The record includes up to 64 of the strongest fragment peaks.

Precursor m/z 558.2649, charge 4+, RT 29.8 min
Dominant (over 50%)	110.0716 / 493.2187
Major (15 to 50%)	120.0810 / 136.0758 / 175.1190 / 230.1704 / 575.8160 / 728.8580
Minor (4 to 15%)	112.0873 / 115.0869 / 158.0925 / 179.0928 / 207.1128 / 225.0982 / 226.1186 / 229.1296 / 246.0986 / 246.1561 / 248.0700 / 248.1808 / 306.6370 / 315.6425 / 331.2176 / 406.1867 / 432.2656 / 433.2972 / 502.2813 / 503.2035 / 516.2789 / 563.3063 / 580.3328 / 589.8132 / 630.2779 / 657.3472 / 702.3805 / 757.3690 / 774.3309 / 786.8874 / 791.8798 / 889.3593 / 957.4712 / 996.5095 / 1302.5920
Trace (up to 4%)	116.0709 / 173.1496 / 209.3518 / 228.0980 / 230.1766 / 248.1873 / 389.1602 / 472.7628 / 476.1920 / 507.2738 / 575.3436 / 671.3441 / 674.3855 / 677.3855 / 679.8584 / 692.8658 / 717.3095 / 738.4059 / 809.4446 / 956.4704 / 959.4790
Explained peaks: imm. H 110.07, imm. R-NH3 112.09, imm. F 120.08, imm. Y 136.08, y1-NH3 158.09, y1 175.12, int SH 225.10, int PQ 226.12, y2-NH3 229.13, whole tag 230.17, y2 246.16, int SC[Carbamidomethyl] 248.07, y5-H2O^2 306.64, y5^2 315.64, b1 331.22, y3-NH3 389.16, y3 406.19, b2 432.27, b6^2 472.76, y4-NH3 476.19, y4 493.22, b7-H2O^2 507.27, b7^2 516.28, b3 563.31, b8^2 589.81, y5 630.28, b9^2 671.34, b4-NH3 702.38, y6 717.31, b10^2 728.86, b11^2 757.37, y7 774.33, b12-H2O^2 791.88, y8 889.36
Call: [TMT6plex]-TTMRPQSFYDGSHSC[Carbamidomethyl]AR (confident)
Modifications: a TMT 6/10/11-plex tag on the N-terminus and carbamidomethylation on C15
Calculated monoisotopic mass: 2229.0258 Da
Precursor mass error: +2.1 ppm
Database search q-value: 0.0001
Source protein: S-methyl-5'-thioadenosine phosphorylase (MTAP, Q13126)
Organism: Homo sapiens
Measured neutral mass: 2229.030 Da
Order not fixed by the main ion series: R4-Q6

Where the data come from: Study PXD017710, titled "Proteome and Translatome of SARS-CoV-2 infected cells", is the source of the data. The biological source of the sample is Homo sapiens. The sample: run type: fraction series; material: cells; fraction: 8. Protease used: trypsin. The peptide ions were fragmented by HCD; the mass spectrometer was Q Exactive HF.